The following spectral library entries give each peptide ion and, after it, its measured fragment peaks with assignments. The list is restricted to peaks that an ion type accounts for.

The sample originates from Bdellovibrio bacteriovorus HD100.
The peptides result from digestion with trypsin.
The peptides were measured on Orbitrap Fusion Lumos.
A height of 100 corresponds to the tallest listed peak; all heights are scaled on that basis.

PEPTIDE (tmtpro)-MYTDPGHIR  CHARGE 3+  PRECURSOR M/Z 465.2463
110.071 9 imm. H
136.076 36 imm. Y
175.119 13 y1
213.134 10 y3^2
241.645 4 y4^2
251.150 3 internal HI
288.203 12 y2
290.171 42 y5^2
292.140 12 internal PGH
305.214 12 cleaved tag
308.172 4 internal GHI
405.225 6 internal PGHI
408.233 3 y3-NH3
408.262 15 a1
425.262 21 y3
436.255 89 b1
482.283 62 y4
562.309 11 y5-NH3
571.324 9 a2
579.335 100 y5
599.318 29 b2
672.372 2 a3
682.356 10 b3-H2O
694.361 3 y6
700.365 7 b3
795.414 2 y7
797.381 2 b4-H2O
815.393 19 b4
Estimated confidence: 99%

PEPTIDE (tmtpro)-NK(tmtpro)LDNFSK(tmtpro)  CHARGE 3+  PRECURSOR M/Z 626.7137
305.214 30 cleaved tag
419.257 24 b1
426.283 21 b2^2
451.319 39 y1
482.825 18 b3^2
538.350 50 y2
540.338 100 b4^2
597.359 28 b5^2
621.034 25 prec-NH3^3
670.892 17 b6^2
685.420 23 y3
714.412 14 b7^2
799.460 85 y4
914.486 36 y5
1027.573 16 y6
Estimated confidence: 99%